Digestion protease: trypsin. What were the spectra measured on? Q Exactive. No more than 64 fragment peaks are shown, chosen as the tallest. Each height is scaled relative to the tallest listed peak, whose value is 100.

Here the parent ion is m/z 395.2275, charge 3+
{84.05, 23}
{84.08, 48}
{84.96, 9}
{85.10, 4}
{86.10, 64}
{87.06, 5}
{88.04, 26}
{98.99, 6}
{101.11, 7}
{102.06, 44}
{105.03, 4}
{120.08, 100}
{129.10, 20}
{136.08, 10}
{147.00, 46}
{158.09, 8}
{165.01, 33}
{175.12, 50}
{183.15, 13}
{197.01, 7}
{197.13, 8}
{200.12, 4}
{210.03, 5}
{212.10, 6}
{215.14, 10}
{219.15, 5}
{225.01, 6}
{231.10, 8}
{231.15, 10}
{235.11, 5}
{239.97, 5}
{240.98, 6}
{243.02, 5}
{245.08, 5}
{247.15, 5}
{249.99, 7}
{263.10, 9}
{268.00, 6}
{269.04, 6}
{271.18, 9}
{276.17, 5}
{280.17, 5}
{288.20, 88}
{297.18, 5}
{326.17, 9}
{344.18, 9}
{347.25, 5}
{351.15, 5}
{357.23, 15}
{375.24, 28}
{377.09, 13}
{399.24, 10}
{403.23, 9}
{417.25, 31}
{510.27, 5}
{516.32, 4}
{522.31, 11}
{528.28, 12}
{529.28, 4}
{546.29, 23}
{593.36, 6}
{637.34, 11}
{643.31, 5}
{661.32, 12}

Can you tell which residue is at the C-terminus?
Residue: arginine (R).

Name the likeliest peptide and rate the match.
{"ITELPNLDIR": "99%"}

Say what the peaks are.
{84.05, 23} immonium E-H2O
{84.08, 48} ?
{84.96, 9} ?
{85.10, 4} ?
{86.10, 64} immonium L/I
{87.06, 5} immonium N
{88.04, 26} immonium D
{98.99, 6} ?
{101.11, 7} ?
{102.06, 44} immonium E
{105.03, 4} ?
{120.08, 100} ?
{129.10, 20} ?
{136.08, 10} ?
{147.00, 46} ?
{158.09, 8} y1-NH3
{165.01, 33} ?
{175.12, 50} y1
{183.15, 13} ?
{197.01, 7} ?
{197.13, 8} b2-H2O
{200.12, 4} ?
{210.03, 5} ?
{212.10, 6} ?
{215.14, 10} b2
{219.15, 5} ?
{225.01, 6} ?
{231.10, 8} ?
{231.15, 10} ?
{235.11, 5} ?
{239.97, 5} ?
{240.98, 6} ?
{243.02, 5} ?
{245.08, 5} ?
{247.15, 5} ?
{249.99, 7} ?
{263.10, 9} ?
{268.00, 6} ?
{269.04, 6} ?
{271.18, 9} y2-NH3
{276.17, 5} ?
{280.17, 5} ?
{288.20, 88} y2
{297.18, 5} ?
{326.17, 9} b3-H2O
{344.18, 9} b3
{347.25, 5} ?
{351.15, 5} ?
{357.23, 15} ?
{375.24, 28} ?
{377.09, 13} ?
{399.24, 10} ?
{403.23, 9} y3
{417.25, 31} ?
{510.27, 5} ?
{516.32, 4} y4
{522.31, 11} ?
{528.28, 12} ?
{529.28, 4} ?
{546.29, 23} ?
{593.36, 6} ?
{637.34, 11} ?
{643.31, 5} ?
{661.32, 12} ?
Probable co-eluting peptide: KFVFDEELR (3+, m/z 394.88): b2 276.17, b3 375.24, y3 417.25, b4 522.31, y4 546.29, b5 637.34, y5 661.32